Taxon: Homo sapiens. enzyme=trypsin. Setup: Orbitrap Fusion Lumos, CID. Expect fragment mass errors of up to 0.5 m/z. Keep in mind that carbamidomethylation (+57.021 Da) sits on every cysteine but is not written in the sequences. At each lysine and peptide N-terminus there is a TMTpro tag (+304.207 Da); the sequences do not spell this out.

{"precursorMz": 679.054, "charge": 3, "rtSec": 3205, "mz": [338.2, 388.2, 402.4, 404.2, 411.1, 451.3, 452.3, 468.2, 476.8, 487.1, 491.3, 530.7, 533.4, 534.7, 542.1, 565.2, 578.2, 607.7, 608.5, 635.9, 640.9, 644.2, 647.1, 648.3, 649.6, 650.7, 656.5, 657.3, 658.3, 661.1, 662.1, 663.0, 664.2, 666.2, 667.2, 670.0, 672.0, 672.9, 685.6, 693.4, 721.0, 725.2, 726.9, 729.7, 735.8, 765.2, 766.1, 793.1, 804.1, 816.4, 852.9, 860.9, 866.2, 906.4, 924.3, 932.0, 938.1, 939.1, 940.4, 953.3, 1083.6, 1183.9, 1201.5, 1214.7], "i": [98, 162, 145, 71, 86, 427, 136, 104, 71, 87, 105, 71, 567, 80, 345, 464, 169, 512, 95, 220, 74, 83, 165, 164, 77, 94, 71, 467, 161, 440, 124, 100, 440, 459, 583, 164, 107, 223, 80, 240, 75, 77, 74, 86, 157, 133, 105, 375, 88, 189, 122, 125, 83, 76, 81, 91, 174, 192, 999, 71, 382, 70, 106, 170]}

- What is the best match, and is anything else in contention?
  VSSPPPTIMQQNK 99%

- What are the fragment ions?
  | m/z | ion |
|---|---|
| 451.3 | y1+ |
| 565.2 | y2+ |
| 693.4 | y3+ |
| 411.1 | y4++ |
| 533.4 | y6++ |
| 729.7 | y10++ |
| 816.4 | y12++ |
| 404.2 | b1+ |
| 491.3 | b2+ |
| 578.2 | b3+ |
| 1083.6 | b8+ |
| 542.1 | b8++ |
| 1214.7 | b9+ |
| 607.7 | b9++ |
| 735.8 | b11++ |
| 793.1 | b12++ |
| 657.3 | b4-H2O+ |
| 726.9 | b11-H2O++ |
| 672.0 | b10++ or y9-H2O++ |
| 452.3 | y1+ 13C |
| 658.3 | b4-H2O+ 13C |

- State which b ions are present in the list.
  b1, b2, b3, b8, b9, b11 and b12.

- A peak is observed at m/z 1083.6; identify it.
  The peak at m/z 1083.6 is the ion b8+, which here means the first 8 residues (VSSPPPTI), charge 1+.

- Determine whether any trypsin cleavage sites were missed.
  It has none.

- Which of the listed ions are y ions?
  y1, y2, y3, y4, y6, y10 and y12.